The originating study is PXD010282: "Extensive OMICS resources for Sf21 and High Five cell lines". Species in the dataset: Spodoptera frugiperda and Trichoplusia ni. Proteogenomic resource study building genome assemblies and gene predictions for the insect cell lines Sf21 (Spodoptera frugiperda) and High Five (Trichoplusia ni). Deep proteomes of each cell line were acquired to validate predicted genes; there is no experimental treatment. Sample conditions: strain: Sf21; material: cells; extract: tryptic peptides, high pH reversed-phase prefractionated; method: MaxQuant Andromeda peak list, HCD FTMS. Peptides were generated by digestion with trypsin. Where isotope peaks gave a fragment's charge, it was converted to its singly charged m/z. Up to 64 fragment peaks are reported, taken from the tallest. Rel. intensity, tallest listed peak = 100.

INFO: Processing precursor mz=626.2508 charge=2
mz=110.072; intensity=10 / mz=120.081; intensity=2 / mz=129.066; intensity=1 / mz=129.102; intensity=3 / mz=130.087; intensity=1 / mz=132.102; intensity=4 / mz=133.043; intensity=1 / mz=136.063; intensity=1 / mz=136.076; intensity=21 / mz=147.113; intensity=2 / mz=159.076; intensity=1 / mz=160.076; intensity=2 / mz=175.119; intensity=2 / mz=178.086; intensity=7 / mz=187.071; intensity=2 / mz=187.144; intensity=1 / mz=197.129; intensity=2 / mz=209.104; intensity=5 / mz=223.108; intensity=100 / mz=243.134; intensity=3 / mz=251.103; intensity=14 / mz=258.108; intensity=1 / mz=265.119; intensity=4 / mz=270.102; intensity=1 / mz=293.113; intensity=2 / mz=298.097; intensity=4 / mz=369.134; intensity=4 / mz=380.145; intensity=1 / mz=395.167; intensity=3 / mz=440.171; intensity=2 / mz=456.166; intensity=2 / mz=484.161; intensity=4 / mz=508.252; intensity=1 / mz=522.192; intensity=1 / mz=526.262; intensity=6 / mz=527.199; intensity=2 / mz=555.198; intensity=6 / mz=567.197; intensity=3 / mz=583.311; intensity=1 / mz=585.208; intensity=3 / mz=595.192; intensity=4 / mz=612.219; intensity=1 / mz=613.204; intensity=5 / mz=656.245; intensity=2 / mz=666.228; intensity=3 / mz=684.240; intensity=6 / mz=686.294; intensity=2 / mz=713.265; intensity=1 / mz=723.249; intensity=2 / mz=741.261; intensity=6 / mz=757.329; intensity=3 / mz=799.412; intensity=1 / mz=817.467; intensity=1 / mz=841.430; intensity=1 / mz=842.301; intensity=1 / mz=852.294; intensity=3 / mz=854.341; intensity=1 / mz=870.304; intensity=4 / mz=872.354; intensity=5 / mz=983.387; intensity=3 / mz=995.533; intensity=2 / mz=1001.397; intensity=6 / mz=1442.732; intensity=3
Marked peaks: 110.072 [imm(H)]; 129.066 [int AG]; 132.102 [y1+]; 133.043 [imm(C(cam))]; 136.076 [imm(Y)]; 159.076 [int DA-CO]; 187.071 [int DA]; 209.104 [int HA]; 223.108 [a2+]; 243.134 [y2-H2O+]; 251.103 [b2+]; 258.108 [int AGE]; 265.119 [int YE-CO]; 270.102 [int C(+57.02)H-CO]; 293.113 [int YE]; 298.097 [int C(+57.02)H]; 369.134 [int AC(+57.02)H]; 380.145 [b3+]; 395.167 [int HAGE]; 440.171 [int AC(+57.02)HA]; 484.161 [int DAC(+57.02)H]; 508.252 [y5-H2O+]; 526.262 [y5+]; 686.294 [y6+]; 757.329 [y7+]; 854.341 [y8-H2O+]; 872.354 [y8+]; 983.387 [y9-H2O+]; 1001.397 [y9+]
Hits:
1. SYEDAC(+57.02)HAGEL	0.99
PTMs: carbamidomethylation on C6
Formula: C51H74N14O21S
Backbone bonds with an ion: 6 of 10
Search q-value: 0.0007
Neutral mass: 1250.487 Da
Order not fixed by the main ion series: S1-Y2, H7-E10